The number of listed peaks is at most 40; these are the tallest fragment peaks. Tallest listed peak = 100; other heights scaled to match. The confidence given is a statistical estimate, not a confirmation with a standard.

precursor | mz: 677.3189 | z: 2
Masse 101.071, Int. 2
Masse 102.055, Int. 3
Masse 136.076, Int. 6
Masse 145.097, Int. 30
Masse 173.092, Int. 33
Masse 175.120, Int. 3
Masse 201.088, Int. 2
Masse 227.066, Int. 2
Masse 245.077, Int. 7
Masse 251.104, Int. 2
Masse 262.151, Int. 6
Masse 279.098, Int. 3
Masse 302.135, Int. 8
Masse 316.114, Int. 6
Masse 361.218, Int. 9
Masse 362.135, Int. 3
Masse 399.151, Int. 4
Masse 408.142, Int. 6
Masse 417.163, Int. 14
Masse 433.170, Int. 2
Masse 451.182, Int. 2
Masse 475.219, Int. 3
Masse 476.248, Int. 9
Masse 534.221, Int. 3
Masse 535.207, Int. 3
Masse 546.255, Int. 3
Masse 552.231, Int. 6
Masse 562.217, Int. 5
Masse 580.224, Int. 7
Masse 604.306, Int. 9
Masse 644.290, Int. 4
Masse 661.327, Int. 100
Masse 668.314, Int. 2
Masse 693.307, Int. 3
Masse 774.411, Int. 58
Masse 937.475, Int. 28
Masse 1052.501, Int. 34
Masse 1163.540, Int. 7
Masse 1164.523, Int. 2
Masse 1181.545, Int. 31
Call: TAEDYLGQDVSR
Certainty: 0.99
Mods: none
Formula: C56H88N16O23
Theoretical neutral mass: 1352.6208 Da
Cleavages seen: 10 of 11
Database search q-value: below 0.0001
Source protein: Chaperone protein DnaK (dnaK, F0RAD4)
Organism: Cellulophaga lytica
Observed mass: 1352.623 Da
Order not fixed by the main ion series: T1-A2
Fragment matches: imm(Q) at 101.071 | imm(E) at 102.055 | imm(Y) at 136.076 | a2 at 145.097 | b2 at 173.092 | y1 at 175.120 | internal AE at 201.088 | internal ED-H2O at 227.066 | internal ED at 245.077 | internal DY-CO at 251.104 | y2 at 262.151 | internal DY at 279.098 | b3 at 302.135 | internal AED at 316.114 | y3 at 361.218 | b4-H2O at 399.151 | internal EDY at 408.142 | b4 at 417.163 | y4 at 476.248 | a5 at 552.231 | b5-H2O at 562.217 | b5 at 580.224 | y5 at 604.306 | y6 at 661.327 | prec-H2O^2 at 668.314 | b6 at 693.307 | y7 at 774.411 | y8 at 937.475 | y9 at 1052.501 | y10-H2O at 1163.540 | y10-NH3 at 1164.523 | y10 at 1181.545

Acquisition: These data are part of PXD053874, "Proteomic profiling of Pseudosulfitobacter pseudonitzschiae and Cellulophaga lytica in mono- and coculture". Species in the dataset: Cellulophaga lytica and Pseudosulfitobacter pseudonitzschiae. Recorded for this sample: material: cells from agar colonies; medium: RMAR agar (1.2% agar). Protease used: trypsin. Measured on Orbitrap Exploris 480 (HCD).